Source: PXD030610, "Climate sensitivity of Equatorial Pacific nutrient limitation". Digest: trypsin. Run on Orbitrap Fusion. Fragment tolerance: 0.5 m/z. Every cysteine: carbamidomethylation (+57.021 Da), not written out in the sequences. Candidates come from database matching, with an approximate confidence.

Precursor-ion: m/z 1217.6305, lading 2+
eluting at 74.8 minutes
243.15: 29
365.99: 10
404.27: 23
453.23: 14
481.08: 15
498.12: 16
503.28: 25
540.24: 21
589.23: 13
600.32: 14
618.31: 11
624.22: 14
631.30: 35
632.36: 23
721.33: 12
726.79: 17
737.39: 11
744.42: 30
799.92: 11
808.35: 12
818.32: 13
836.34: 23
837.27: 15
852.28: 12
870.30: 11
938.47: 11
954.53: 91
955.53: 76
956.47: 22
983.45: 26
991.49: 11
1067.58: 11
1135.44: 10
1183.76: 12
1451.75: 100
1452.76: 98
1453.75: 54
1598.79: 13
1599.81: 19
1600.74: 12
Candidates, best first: unidentified